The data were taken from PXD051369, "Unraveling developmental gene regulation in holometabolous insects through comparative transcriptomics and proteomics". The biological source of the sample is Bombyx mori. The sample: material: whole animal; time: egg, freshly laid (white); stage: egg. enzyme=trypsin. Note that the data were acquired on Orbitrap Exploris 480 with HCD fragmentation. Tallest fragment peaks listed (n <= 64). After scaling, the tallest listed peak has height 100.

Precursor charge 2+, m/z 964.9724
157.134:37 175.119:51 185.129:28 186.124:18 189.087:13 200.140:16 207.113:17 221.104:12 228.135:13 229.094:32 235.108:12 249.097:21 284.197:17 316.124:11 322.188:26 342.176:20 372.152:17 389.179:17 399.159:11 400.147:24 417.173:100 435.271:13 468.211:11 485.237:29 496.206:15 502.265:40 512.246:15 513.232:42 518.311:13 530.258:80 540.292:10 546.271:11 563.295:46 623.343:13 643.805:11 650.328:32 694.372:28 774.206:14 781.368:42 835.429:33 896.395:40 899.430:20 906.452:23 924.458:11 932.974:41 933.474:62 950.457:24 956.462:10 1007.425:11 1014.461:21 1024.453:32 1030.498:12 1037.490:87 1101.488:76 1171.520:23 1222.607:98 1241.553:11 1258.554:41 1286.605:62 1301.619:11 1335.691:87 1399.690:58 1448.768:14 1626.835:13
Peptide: TSNNIIK[Carbamidomethyl]SDMWM[Oxidation]IFR (45%) or TSNNIIK[Carbamidomethyl]SDM[Oxidation]WMIFR (40%) or TSNNIIK[Carbamidomethyl]SDMW[Oxidation]MIFR (5%)
Peak annotations, taking the likeliest candidate:
175.119 y1
189.087 b2
316.124 int(SNN)
322.188 y2
342.176 int(NNI)
389.179 a4
399.159 b4-H2O
400.147 b4-NH3
417.173 b4
435.271 y3
502.265 a5
512.246 b5-H2O
513.232 b5-NH3
518.311 y4-CH4SO
530.258 b5
643.805 y9^2
835.429 y6-CH4SO
899.430 y6
932.974 precursor-CH4SO^2
933.474 precursor-CH4SO^2 M+1
950.457 y7-CH4SO
956.462 precursor-NH3^2
1014.461 y7
1037.490 y8-CH4SO
1101.488 y8
1222.607 y9-CH4SO
1286.605 y9
1335.691 y10-CH4SO
1399.690 y10
1448.768 y11-CH4SO